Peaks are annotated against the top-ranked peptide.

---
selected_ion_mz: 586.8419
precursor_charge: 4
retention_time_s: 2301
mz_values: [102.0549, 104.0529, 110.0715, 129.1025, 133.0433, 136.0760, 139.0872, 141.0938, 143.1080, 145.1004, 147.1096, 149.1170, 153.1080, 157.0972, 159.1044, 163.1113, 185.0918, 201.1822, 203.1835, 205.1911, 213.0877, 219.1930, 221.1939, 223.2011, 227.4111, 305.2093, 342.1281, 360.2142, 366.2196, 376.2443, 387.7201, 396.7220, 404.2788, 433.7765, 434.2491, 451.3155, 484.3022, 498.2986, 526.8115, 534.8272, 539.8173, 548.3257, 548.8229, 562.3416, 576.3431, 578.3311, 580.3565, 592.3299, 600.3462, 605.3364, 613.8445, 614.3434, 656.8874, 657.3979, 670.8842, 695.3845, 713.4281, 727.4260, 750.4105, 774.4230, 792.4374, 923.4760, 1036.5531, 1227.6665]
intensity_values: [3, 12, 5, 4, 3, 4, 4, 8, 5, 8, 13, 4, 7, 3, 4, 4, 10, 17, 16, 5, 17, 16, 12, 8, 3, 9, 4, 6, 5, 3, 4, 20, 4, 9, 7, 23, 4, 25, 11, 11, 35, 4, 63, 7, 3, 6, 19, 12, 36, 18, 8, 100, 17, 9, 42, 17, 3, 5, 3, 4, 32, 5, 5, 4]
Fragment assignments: y1 451.3155 | y2 580.3565 | y3 695.3845 | y4 792.4374 | y4²⁺ 396.7220 | b1 434.2491 | b2²⁺ 433.7765 | b3²⁺ 498.2986 | b4²⁺ 548.8229 | b5 1227.6665 | b5²⁺ 614.3434 | b6²⁺ 670.8842 | b7²⁺ 727.4260 | y2-H2O 562.3416 | y4-H2O 774.4230 | y4-H2O²⁺ 387.7201 | b4-H2O²⁺ 539.8173 | b5-H2O²⁺ 605.3364 | int(PD-CO) 185.0918 | int(PD) 213.0877 | int(PDE) 342.1281 | imm E 102.0549 | imm M 104.0529 | whole tag 305.2093
Candidate: [+304.2054]-EK[+304.2054]ETMIIVPDEK[+304.2054] (confidence 0.99)
Monoisotopic mass: 2343.3488 Da; Explained intensity: 61%; Protein: Mimecan (OGN, A0A452EV37); Protein positions: 59-70; Taxon: Capra hircus; Observed mass: 2343.338 Da; Order not fixed by the main ion series: none

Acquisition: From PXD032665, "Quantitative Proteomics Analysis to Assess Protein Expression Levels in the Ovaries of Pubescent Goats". The sample analysed here came from Capra hircus. Proteins were proteolysed with trypsin. Tandem mass spectra were obtained on Q Exactive HF.